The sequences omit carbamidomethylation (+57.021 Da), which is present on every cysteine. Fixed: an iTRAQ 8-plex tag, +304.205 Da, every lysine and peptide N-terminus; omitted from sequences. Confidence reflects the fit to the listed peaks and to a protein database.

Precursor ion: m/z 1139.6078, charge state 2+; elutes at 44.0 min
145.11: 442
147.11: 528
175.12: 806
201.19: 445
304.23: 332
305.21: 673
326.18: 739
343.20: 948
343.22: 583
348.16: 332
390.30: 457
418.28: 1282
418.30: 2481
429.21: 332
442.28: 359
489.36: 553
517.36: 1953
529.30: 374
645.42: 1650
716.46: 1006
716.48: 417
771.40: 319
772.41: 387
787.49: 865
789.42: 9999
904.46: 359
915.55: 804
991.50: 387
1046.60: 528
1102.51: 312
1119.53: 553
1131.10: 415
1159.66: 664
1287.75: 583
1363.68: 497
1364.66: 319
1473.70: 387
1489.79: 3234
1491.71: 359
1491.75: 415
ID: LVQAAQMLQSDPYSVPAR
ID confidence: 0.99
Modifications: only the fixed ones; Theoretical neutral mass: 2277.2094 Da; Precursor mass error: -3.7 ppm; Share of listed intensity explained: 87%; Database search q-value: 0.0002; Source protein: Vinculin (Vcl, Q64727); Residues: 88-105
Marked peaks: 175.12 y1+, 305.21 intact tag, 326.18 y3-NH3+, 343.20 y3+, 348.16 int PYS, 390.30 a1+, 418.30 b1+, 442.28 y4+, 489.36 a2+, 517.36 b2+, 529.30 y5+, 645.42 b3+, 716.46 b4+, 771.40 y7-H2O+, 772.41 y7-NH3+, 787.49 b5+, 789.42 y7+, 904.46 y8+, 915.55 b6+, 991.50 y9+, 1046.60 b7+, 1102.51 y10-NH3+, 1119.53 y10+, 1131.10 prec-NH3++, 1159.66 b8+, 1287.75 b9+, 1363.68 y12+, 1473.70 y13-H2O+, 1489.79 b11+, 1491.71 y13+

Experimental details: Species sampled: Mus musculus. For digestion, trypsin was used. Acquired on TripleTOF 5600.